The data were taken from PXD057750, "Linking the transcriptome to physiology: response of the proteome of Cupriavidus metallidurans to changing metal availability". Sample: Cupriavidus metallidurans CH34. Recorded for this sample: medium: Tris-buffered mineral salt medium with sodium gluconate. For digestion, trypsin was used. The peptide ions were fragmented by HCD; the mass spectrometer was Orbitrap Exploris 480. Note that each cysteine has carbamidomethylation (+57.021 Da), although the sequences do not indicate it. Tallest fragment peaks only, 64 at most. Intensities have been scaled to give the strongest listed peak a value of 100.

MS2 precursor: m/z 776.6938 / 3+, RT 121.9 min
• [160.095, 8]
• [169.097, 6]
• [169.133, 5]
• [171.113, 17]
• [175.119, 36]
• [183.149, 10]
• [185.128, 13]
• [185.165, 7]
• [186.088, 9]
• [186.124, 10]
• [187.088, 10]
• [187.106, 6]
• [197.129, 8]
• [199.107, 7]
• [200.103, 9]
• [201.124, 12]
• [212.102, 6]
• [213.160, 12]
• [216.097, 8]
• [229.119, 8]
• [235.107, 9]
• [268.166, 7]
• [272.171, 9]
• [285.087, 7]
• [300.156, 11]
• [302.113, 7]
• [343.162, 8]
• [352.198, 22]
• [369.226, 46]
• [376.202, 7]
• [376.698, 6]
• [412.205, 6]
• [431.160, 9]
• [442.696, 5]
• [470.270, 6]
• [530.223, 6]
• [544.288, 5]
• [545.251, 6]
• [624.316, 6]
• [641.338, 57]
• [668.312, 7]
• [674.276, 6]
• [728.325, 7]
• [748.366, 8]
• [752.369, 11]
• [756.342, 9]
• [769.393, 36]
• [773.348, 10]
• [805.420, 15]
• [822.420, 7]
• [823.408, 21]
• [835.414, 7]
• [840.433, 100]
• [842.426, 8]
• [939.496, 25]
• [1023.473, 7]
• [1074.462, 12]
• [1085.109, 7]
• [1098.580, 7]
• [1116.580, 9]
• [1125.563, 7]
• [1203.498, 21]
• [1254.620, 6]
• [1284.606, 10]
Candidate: IGEMNEVWDEWVAQGNTPPR
Reliability: very high
Modified residues: none | Monoisotopic mass: 2327.0641 Da | Matched intensity: 69% | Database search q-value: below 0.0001 | Source protein: RidA family protein (Rmet_1158, Q1LP82) | Position in protein: 78-97 | Species: Cupriavidus metallidurans | Residues the ladder does not order: I1-G2, M4-E6, W8-D9, G15-N16
Ion assignments: 840.433: y8; 641.338: y6; 369.226: y3; 769.393: y7; 175.119: y1; 939.496: y9; 352.198: y3-NH3; 1203.498: b10; 823.408: y8-NH3; 171.113: b2; 1074.462: b9; 201.124: int(EV-CO); 300.156: b3; 752.369: y7-NH3; 773.348: b7; 272.171: y2; 186.088: int(QG); 200.103: int(AQ); 229.119: int(EV); 343.162: int(NEV); 216.097: int(NT); 199.107: int(TP); 1125.563: y10; 302.113: int(WD); 822.420: y8-H2O; 376.202: y7-H2O++; 674.276: b6; 1254.620: y11; 624.316: y6-NH3; 412.205: y8-NH3++; 530.223: int(EVWD); 470.270: y4